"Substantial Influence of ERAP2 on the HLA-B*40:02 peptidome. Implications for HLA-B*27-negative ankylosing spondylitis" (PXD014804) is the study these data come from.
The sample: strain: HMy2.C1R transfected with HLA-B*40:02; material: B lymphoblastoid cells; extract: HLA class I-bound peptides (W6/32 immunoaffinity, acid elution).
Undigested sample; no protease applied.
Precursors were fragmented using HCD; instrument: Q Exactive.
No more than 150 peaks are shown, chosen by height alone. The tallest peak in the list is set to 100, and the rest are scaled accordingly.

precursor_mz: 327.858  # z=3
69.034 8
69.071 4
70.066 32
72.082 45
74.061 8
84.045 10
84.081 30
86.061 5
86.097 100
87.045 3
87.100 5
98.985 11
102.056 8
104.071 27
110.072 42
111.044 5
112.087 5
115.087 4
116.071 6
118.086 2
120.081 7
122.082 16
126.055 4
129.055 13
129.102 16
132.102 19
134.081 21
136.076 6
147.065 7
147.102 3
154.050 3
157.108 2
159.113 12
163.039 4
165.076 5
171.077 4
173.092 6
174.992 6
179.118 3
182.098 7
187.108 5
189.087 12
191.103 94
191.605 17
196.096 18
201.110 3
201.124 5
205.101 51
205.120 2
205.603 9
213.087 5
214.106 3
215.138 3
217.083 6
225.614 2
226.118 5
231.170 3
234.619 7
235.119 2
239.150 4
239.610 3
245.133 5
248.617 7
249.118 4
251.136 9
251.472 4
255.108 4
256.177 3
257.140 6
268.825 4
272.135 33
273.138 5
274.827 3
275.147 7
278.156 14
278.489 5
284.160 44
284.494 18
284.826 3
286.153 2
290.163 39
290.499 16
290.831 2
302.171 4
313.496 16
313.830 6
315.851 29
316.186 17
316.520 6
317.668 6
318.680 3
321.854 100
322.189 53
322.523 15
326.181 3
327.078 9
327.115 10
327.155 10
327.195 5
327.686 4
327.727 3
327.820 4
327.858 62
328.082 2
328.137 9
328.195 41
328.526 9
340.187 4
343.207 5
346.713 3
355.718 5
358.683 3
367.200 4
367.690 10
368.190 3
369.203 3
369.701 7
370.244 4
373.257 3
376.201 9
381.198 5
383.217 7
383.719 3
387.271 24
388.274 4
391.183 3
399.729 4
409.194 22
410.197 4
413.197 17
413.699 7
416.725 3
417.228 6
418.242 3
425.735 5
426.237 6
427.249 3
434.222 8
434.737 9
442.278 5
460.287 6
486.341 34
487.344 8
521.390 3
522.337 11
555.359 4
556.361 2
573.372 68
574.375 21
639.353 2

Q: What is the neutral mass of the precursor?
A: 980.552 Da, calculated as (m/z − 1.00728) × 3.

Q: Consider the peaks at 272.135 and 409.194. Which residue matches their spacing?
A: The gap is 137.059, which matches histidine (H), residue mass 137.059.

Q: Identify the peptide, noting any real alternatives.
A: RDHSVRVL (prob. 0.99)

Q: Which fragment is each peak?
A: p-H2O 3+ 321.854; imm L/I 86.097; y5 573.372; p 3+ 327.858; p-H2O 3+ 13C 322.189; b3 2+ 205.101; imm V 72.082; imm H 110.072; p 3+ 13C 328.195; y4 486.341; b2 272.135; y3 387.271; b3 409.194; y5 13C 574.375; y1 132.102; b3-H2O 2+ 196.096; p-H2O 3+ 13C2 322.523; internal SV-CO 159.113; b6-NH3 2+ 367.690; b6 2+ 376.201; b3 2+ 13C 205.603; y4 13C 487.344; b4 2+ 248.617; imm L/I 13C 87.100; internal SVR 343.207; b7 2+ 425.735; b2 13C 273.138; imm R-NH3 112.087; internal SVRV 442.278; y6 2+ 355.718; a3 381.198; internal SV 187.108; y3 13C 388.274; y5-H2O 555.359; b3 13C 410.197; b4 2+ 13C 249.118; b2-NH3 255.108; y3-NH3 370.244; b6-H2O 2+ 367.200; b6-NH3 2+ 13C 368.190; y2 231.170; b3-H2O 391.183; b4-H2O 2+ 239.610; y6-H2O 2+ 346.713; internal VR 256.177; y5-H2O 13C 556.361

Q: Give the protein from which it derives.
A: Lipid droplet-regulating VLDL assembly factor AUP1 (AUP1, Q9Y679), residues 85 to 92.

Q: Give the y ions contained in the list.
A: y1, y2, y3, y4, y5 and y6.